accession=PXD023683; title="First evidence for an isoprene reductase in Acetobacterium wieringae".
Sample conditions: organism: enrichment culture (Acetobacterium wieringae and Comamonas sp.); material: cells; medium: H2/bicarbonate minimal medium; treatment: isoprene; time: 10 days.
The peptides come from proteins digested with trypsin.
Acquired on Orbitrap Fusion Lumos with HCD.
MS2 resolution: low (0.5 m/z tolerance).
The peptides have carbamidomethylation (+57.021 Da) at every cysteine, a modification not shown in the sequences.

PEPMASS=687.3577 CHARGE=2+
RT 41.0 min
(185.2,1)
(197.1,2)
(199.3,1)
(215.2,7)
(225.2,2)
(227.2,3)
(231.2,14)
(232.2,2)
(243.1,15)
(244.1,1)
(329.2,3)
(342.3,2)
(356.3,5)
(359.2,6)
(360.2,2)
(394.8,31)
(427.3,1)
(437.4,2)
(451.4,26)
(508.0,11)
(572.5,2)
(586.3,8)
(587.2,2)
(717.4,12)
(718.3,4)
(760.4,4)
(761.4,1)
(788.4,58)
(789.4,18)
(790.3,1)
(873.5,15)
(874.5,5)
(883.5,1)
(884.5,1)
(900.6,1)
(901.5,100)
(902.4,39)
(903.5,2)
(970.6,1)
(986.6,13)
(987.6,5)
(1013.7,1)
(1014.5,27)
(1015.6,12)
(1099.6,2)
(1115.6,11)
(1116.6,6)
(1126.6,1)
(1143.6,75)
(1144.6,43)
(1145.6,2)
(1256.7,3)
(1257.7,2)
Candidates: {"RGDGAEMAIIELV": "secure, 98%"}
PTMs: none
Formula: C58H100N16O20S
Mass error: -0.9 ppm
Intensity explained: 88%
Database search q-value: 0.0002
Peak annotations:
901.5 b9
1143.6 b11
788.4 y7
1144.6 b11 M+1
902.4 b9 M+1
394.8 b8^2
1014.5 b10
451.4 b9^2
789.4 y7 M+1
873.5 a9
231.2 y2
986.6 a10
1015.6 b10 M+1
717.4 b7
1115.6 a11
508.0 b10^2
586.3 b6
359.2 b7^2
760.4 a8
718.3 b7 M+1
329.2 b3
1256.7 b12
342.3 y3-18
197.1 b2-17
1257.7 b12 M+1
587.2 b6 M+1
883.5 b9-18